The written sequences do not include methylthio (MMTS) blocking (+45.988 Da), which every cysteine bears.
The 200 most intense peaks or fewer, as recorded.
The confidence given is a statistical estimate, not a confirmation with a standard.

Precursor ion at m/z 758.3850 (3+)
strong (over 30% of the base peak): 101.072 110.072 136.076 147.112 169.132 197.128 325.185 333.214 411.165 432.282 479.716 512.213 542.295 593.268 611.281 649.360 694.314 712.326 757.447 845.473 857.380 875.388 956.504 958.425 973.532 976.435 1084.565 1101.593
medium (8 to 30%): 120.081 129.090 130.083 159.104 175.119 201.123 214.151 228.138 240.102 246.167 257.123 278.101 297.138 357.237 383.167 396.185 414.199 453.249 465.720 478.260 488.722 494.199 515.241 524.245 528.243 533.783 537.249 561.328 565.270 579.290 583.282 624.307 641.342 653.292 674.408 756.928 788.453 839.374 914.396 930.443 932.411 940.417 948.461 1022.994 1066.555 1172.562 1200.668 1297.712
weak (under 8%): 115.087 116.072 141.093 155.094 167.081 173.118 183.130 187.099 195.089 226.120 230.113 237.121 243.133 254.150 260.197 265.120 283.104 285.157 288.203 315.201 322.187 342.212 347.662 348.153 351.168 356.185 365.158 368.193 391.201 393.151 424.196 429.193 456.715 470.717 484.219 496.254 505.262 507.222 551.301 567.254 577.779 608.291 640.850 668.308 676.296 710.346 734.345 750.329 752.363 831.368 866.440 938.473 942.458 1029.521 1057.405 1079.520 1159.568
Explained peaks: y1 at 147.112, y3 at 333.214, y4 at 432.282, y5 at 561.328, y6 at 674.408, y7 at 788.453, y8 at 845.473, y9 at 973.532, y10 at 1101.593, y10^2 at 551.301, y11 at 1200.668, y12 at 1297.712, y12^2 at 649.360, b4 at 411.165, b5 at 512.213, b6 at 611.281, b7 at 712.326, b8 at 875.388, b9 at 976.435, b9^2 at 488.722, b10^2 at 537.249, b11 at 1172.562, y3-H2O at 315.201, y9-NH3 at 956.504, y9-H2O^2 at 478.260, y10-NH3 at 1084.565, y10-H2O^2 at 542.295, y12-NH3^2 at 640.850, b4-H2O at 393.151, b5-H2O at 494.199, b6-H2O at 593.268, b6-H2O^2 at 297.138, b7-H2O at 694.314, b7-H2O^2 at 347.662, b8-H2O at 857.380, b8-H2O^2 at 429.193, b9-H2O at 958.425, b9-H2O^2 at 479.716, b10-H2O^2 at 528.243, b11-H2O^2 at 577.779, b14-H2O^2 at 734.345, a4 at 383.167, a5 at 484.219, a6 at 583.282, PV-CO internal at 169.132, PV internal at 197.128, TV internal at 201.123, LE internal at 243.133, QQ internal at 257.123, TY internal at 265.120, GNL internal at 285.157, PVQ internal at 325.185, GNLE internal at 414.199, PVQQ internal at 453.249, PVQQGN internal at 624.307, immonium Q at 101.072, immonium H at 110.072, immonium Y at 136.076
ID: DGTHTVTYTPVQQGNLEVSVK, probability 99%
Modifications: none
Formula: C98H157N27O35
Calculated monoisotopic mass: 2272.1335 Da
Mass error: -0.2 ppm
Intensity explained: 70%
Bond coverage: 16 of 20
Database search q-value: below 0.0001
Protein's organism: Gallus gallus
Observed mass: 2272.133 Da
Residues whose order the peaks leave open: D1-H4, S19-V20

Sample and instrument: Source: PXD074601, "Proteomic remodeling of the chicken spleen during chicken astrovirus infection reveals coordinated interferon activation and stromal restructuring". The sample under study is from Gallus gallus. Recorded for this sample: strain: specific-pathogen-free White Leghorn; material: spleen; time: 4 days post-infection. The proteins were cleaved with trypsin. Spectra were acquired on Q Exactive.